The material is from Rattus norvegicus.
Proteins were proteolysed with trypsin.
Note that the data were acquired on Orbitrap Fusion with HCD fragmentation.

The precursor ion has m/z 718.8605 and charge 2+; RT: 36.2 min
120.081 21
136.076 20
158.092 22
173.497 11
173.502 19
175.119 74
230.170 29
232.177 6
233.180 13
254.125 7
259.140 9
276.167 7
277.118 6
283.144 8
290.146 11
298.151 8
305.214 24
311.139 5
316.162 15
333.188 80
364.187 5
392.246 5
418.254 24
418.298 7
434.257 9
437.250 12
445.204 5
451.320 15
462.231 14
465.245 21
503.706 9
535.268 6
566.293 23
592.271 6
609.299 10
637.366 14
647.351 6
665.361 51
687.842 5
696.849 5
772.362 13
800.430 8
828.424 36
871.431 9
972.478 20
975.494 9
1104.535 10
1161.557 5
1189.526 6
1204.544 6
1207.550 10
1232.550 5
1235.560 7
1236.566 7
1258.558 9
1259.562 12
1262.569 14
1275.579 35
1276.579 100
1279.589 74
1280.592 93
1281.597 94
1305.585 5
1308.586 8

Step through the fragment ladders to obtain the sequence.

The precursor at m/z 718.8605, charge 2+, has a neutral mass of 1435.706 Da.

Take water plus a proton (19.018) as the start and read the y series from the C-terminus:
y1 175.119: +156.101 = R
y2 276.167: +101.048 = T
y3 333.188: +57.021 = G
y4 462.231: +129.043 = E
y5 609.299: +147.068 = F
y6 772.362: +163.063 = Y
y7 871.431: +99.069 = V
y8 972.478: +101.047 = T
Final y -> MH+: 464.24 = C(+57.02) with the terminal +304.21

The b-ion series, read from the N-terminus, with a start of 1.007 (one proton):
b1 465.245: +464.238 = C(+57.02) with the terminal +304.21
b2 566.293: +101.048 = T
b3 665.361: +99.068 = V
b4 828.424: +163.063 = Y
b5 975.494: +147.070 = F
b6 1104.535: +129.041 = E
b7 1161.557: +57.022 = G
MH+ - H2O - last b ion: 257.15 = a gap that may be R + T (this step gives no order)

The matched peptide reads (tmtpro)-C(cam)TVYFEGTR and has a calculated mass of 1435.709 Da.

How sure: 99%
Peak annotations: 120.081 (imm(F)), 136.076 (imm(Y)), 158.092 (y1-NH3), 175.119 (y1), 259.140 (y2-NH3), 276.167 (y2), 277.118 (internal-FE), 283.144 (internal-YF-CO), 305.214 (whole tag), 311.139 (internal-YF), 316.162 (y3-NH3), 333.188 (y3), 364.187 (internal-TVY), 437.250 (a1), 445.204 (y4-NH3), 462.231 (y4), 465.245 (b1), 566.293 (b2), 592.271 (y5-NH3), 609.299 (y5), 637.366 (a3), 647.351 (b3-H2O), 665.361 (b3), 772.362 (y6), 800.430 (a4), 828.424 (b4), 871.431 (y7), 972.478 (y8), 975.494 (b5), 1104.535 (b6), 1161.557 (b7)